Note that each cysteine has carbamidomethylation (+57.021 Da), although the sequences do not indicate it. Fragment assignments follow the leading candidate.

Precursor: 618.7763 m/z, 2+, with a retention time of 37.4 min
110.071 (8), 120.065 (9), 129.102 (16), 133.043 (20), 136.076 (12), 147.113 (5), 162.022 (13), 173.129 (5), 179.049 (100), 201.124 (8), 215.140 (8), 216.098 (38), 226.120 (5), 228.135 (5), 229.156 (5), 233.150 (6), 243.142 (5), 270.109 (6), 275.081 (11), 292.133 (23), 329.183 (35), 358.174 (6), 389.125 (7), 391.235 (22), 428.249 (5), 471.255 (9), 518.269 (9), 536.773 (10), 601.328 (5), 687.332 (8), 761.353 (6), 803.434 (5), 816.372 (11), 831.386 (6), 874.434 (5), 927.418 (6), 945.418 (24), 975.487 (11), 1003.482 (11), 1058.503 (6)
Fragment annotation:
179.049	y1
945.418	b8
292.133	y2
133.043	imm. C(cam)
816.372	b7
471.255	b4
687.332	b6
358.174	b3
1058.503	b9
226.120	b2-NH3
243.142	b2
ID: NKDLSEEELC
Confidence: confident
Next best: nothing close
Molecular formula: C49H81N13O22S
Share of listed intensity explained: 42%
Bonds covered: 7 of 9
Protein match: carbonyl reductase (NADPH) (cbr1l, A0A8N7UZW2)
Location: 160-169
Species: Danio rerio
Neutral mass: 1235.538 Da
Cleavage: one end was not made by the enzyme
Stretches of unproven order: N1-K2, S5-E6

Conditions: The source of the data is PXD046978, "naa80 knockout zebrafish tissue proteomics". The material is from Danio rerio. The enzyme used for digestion was trypsin. Fragmentation by HCD; spectra measured on Orbitrap Exploris 480.